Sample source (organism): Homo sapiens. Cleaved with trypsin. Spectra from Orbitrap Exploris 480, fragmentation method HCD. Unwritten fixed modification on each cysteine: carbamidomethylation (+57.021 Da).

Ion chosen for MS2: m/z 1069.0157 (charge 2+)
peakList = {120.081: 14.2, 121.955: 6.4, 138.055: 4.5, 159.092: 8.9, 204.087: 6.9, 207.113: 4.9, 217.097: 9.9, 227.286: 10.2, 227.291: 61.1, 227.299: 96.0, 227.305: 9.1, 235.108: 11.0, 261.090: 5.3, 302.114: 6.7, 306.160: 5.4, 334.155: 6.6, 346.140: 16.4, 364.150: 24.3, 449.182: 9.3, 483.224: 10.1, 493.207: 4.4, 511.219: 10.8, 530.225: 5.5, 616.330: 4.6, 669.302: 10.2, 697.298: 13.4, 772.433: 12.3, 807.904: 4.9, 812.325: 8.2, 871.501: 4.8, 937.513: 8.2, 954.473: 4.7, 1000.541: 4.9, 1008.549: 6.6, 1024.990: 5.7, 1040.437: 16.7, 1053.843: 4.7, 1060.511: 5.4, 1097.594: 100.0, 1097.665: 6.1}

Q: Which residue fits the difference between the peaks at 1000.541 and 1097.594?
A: The spacing comes out at 97.053. That corresponds to proline (P), residue mass 97.053.

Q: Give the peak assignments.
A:
m/z 616.33: y7
m/z 772.43: y8 +R
m/z 871.50: y9 +V
m/z 1000.54: y10 +E
m/z 1097.59: y11 +P
m/z 235.11: b2 +FS
m/z 364.15: b3 +E
m/z 511.22: b4 +F
m/z 697.30: b5 +W
m/z 812.33: b6 +D
m/z 1040.44: b8 +LD
m/z 217.10: b2-H2O
m/z 346.14: b3-H2O
m/z 493.21: b4-H2O
m/z 207.11: a2
m/z 483.22: a4
m/z 669.30: a5
m/z 1060.51: precursor-NH3++
m/z 302.11: int WD
m/z 306.16: int FW-CO
m/z 334.16: int FW
m/z 449.18: int FWD
m/z 530.23: int WDLD
m/z 120.08: immonium F
m/z 159.09: immonium W

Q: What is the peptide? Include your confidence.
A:
1. FSEFWDLDPEVRPTSAVAA [confident]

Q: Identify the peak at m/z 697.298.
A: The peak at m/z 697.298 is assigned to b5, which represents the first 5 residues (FSEFW), charge 1+.